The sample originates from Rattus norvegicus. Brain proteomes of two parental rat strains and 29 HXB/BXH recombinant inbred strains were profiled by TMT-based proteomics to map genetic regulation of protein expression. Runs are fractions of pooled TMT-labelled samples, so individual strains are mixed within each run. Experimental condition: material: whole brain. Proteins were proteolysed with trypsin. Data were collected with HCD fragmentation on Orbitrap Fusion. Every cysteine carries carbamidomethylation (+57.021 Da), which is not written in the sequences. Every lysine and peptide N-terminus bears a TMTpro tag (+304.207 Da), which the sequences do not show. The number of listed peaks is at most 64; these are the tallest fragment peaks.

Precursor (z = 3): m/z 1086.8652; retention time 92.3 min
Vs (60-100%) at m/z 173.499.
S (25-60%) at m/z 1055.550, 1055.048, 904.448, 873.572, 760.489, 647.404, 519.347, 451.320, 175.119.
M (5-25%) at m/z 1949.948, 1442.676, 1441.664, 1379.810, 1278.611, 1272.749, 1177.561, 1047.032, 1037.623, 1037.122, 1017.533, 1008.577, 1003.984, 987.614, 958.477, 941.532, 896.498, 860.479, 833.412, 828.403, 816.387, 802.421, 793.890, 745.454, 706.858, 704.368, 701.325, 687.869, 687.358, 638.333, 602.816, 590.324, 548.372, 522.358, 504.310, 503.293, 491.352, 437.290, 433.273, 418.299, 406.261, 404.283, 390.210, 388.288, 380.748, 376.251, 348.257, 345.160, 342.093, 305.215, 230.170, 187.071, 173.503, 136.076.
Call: TLQLLNVGEEDDGEYTCLAENSLGSAR
How sure: 0.99
Calculated monoisotopic mass: 3257.5683 Da; Precursor error: +1.7 ppm; Share of listed intensity explained: 42%; Neutral mass: 3257.574 Da
Interpreted peaks: Imm-Y = 136.08, y1 = 175.12, intact tag = 305.22, int. CLA = 345.16, y4 = 390.21, b1 = 406.26, a2 = 491.35, y5 = 503.29, b2 = 519.35, y6 = 590.32, b3 = 647.40, y7 = 704.37, b4 = 760.49, y8-NH3 = 816.39, y8 = 833.41, b5 = 873.57, y9 = 904.45, b6 = 987.61, y10 = 1017.53, y11 = 1177.56, b9 = 1272.75, y12 = 1278.61, y13 = 1441.66, y13 M+1 = 1442.68